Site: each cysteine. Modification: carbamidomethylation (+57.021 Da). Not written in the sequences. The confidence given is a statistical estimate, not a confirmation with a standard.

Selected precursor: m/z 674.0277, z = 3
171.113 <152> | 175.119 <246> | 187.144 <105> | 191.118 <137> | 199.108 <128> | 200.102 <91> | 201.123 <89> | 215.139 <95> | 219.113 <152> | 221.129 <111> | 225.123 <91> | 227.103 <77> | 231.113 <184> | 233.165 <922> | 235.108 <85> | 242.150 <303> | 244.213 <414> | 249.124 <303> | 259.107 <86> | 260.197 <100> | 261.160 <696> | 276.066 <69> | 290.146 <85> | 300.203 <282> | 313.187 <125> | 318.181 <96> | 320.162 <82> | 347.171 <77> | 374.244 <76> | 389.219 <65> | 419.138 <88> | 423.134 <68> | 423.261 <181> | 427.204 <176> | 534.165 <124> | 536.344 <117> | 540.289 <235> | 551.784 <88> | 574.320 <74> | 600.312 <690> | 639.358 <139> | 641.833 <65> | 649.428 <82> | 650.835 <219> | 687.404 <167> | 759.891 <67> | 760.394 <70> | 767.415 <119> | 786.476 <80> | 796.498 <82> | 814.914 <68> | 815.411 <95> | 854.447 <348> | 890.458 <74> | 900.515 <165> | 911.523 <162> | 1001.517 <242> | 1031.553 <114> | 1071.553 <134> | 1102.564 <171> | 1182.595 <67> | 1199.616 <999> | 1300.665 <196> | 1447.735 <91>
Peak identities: y10 at 1199.616 | a2 at 233.165 | b2 at 261.160 | y10++ at 600.312 | y7 at 854.447 | internal FT at 249.124 | internal LQ at 242.150 | y1 at 175.119 | y8 at 1001.517 | y4 at 540.289 | y11++ at 650.835 | y11 at 1300.665 | internal FT-H2O at 231.113 | y3 at 427.204 | y9 at 1102.564 | internal TP-CO at 171.113 | internal AF at 219.113 | y5 at 639.358 | internal AF-CO at 191.118 | internal TP at 199.108 | internal LQA at 313.187 | y6 at 767.415 | internal FT-CO at 221.129 | y14-NH3++ at 815.411 | y12 at 1447.735 | internal QA at 200.102 | y9++ at 551.784 | internal FS at 235.108 | y2 at 290.146 | internal AFT at 320.162 | internal QAF at 347.171 | b3 at 374.244 | y13++ isotope at 760.394 | y14-H2O++ at 814.914 | y10-NH3 at 1182.595 | y13++ at 759.891 | internal FLQ at 389.219 | y11-H2O++ at 641.833
Best candidate: LFLQAFTPTFSQVLHDR [near certain]
Modified residues: none
Mass error: +1.7 ppm
Explained intensity: 72%
Bond coverage: 15 of 16
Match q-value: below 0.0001
Source protein: Dedicator of cytokinesis protein (EHI_017610, C4M3G6)
Species: Entamoeba histolytica
Residues the ladder does not order: L1-F2

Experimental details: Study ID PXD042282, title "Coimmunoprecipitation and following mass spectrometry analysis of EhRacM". The origin of the sample is Entamoeba histolytica HM-1:IMSS. The sample was digested using trypsin. MS/MS acquired on Orbitrap Fusion Lumos.